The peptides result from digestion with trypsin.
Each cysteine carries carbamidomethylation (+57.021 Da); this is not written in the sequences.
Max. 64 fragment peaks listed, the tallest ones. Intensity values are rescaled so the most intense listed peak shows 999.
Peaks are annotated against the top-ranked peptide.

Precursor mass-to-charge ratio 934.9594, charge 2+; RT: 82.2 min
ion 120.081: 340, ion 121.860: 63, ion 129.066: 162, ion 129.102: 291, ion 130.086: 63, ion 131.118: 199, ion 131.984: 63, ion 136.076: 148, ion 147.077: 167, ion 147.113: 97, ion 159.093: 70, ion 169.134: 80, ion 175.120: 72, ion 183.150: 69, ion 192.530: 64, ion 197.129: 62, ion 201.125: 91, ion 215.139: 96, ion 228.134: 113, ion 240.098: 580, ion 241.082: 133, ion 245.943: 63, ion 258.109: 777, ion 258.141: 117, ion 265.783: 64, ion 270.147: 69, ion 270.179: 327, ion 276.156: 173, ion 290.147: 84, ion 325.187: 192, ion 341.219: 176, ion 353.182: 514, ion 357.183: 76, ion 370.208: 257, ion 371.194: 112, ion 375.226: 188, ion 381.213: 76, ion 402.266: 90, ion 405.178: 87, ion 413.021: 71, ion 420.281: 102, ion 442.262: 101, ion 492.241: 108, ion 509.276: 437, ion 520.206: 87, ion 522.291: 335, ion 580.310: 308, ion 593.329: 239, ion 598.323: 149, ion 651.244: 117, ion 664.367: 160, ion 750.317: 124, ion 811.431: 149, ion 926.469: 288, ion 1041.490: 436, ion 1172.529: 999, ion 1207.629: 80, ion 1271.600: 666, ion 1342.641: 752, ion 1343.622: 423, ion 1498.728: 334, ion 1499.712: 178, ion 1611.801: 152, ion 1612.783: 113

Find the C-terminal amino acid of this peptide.
Lysine [K].

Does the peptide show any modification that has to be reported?
Yes: formylation on K4.

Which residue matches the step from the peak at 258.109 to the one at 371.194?
Subtraction gives 113.085, which matches the residue mass of leucine or isoleucine (L/I) (113.084).

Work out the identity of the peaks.
147.113 y1 +K | 276.156 y2 +E | 375.226 y3 +V | 522.291 y4 +F | 593.329 y5 +A | 664.367 y6 +A | 811.431 y7 +F | 926.469 y8 +D | 1041.490 y9 +D | 1172.529 y10 +M | 1271.600 y11 +V | 1342.641 y12 +A | 1498.728 y13 +K[Formyl] | 1611.801 y14 +L | 258.109 b2 +EQ | 371.194 b3 +L | 598.323 b5 +K[Formyl]A | 129.102 y1-H2O | 130.086 y1-NH3 | 258.141 y2-H2O | 240.098 b2-H2O | 241.082 b2-NH3 | 353.182 b3-H2O | 509.276 b4-H2O | 580.310 b5-H2O | 228.134 K[Formyl]A internal | 270.179 LK[Formyl] internal | 341.219 LK[Formyl]A internal | 405.178 DFAA internal | 120.081 F immonium

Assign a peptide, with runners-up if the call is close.
EQLK[Formyl]AVMDDFAAFVEK, probability 90%

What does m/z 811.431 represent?
mz=811.431; ion=y7; description=the last 7 residues (FAAFVEK), charge 1+

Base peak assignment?
Peak m/z 1172.529 -> y10: the last 10 residues (MDDFAAFVEK), charge 1+.

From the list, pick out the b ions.
b2, b3 and b5.

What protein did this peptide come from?
Albumin (ALB, P02768), residues 566 to 581.